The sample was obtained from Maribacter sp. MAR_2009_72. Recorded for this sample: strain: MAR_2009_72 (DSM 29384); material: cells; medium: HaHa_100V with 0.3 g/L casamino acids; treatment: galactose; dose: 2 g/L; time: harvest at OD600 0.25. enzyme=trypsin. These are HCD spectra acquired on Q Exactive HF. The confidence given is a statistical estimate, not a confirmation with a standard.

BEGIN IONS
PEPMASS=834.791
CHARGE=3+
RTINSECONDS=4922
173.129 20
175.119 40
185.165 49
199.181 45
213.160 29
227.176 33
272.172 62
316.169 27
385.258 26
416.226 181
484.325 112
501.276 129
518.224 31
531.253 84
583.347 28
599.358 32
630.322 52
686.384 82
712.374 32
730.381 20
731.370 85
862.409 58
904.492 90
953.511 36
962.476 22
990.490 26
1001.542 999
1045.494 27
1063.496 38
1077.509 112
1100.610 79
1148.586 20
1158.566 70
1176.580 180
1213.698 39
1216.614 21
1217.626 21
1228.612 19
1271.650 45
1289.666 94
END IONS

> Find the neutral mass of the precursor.
First m/z − 1.00728, then × 3: 2501.351 Da.

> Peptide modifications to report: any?
The answer is no.

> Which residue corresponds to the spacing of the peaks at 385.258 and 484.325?
The difference is 99.067, which corresponds to valine (V), residue mass 99.068.

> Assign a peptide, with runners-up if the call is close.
{"ILGEGLTYDDVLLVPAFSDVLPR": "99%"}

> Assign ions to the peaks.
175.119  y(1)
272.172  y(2)
385.258  y(3)
484.325  y(4)
599.358  y(5)
686.384  y(6)
904.492  y(8)
1001.542  y(9)
501.276  y(9)^2+
1100.610  y(10)
1213.698  y(11)
227.176  b(2)
583.347  b(6)
962.476  b(9)
1077.509  b(10)
1176.580  b(11)
1289.666  b(12)
1158.566  b(11)-H2O
1271.650  b(12)-H2O
199.181  a(2)
1148.586  a(11)
185.165  int. VL-CO
213.160  int. VL
316.169  int. PAF
518.224  int. PAFSD

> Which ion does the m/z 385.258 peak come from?
The identity of the m/z 385.258 peak is y(3): the last 3 residues (LPR), charge 1+.

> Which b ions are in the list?
b2, b6, b9, b10, b11 and b12.